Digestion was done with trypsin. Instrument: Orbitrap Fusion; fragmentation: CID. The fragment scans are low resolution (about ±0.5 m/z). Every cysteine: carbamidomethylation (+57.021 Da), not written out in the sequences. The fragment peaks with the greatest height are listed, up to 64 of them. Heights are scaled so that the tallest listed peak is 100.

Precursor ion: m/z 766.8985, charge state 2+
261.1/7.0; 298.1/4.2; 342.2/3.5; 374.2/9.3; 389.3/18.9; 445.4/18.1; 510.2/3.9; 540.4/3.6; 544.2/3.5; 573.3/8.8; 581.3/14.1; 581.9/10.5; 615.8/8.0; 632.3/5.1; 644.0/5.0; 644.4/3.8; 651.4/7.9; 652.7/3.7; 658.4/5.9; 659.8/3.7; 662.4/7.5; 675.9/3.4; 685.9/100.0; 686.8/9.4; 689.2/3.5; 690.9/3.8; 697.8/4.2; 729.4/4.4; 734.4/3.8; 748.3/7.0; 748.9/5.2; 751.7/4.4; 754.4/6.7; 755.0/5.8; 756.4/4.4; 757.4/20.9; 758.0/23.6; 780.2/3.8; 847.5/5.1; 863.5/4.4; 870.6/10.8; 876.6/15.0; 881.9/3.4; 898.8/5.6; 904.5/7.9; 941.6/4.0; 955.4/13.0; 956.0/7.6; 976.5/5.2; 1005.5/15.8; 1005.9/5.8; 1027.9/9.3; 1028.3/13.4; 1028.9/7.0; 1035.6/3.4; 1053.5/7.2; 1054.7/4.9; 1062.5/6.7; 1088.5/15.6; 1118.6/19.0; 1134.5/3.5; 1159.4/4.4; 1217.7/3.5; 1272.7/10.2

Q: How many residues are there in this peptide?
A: It has 14 residues.

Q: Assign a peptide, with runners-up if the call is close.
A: VESVLEM[Oxidation]ANVALNK
P(correct): 99%

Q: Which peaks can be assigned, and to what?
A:
mz,ion
261.1,y2
374.2,y3
445.4,y4
544.2,y5
658.4,y6
729.4,y7
876.6,y8
1005.5,y9
1118.6,y10
1217.7,y11
1088.5,b10
1272.7,b12
298.1,b3-18
510.2,b5-18
758.0,precursor-18^2

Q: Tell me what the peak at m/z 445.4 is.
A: The ion y4 gives the peak at m/z 445.4; it corresponds to the last 4 residues (ALNK), charge 1+.

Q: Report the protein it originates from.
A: Serine hydroxymethyltransferase (AB1Y20_017475, A0AB34JP43), residues 388 to 401.

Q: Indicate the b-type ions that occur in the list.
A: b10 and b12.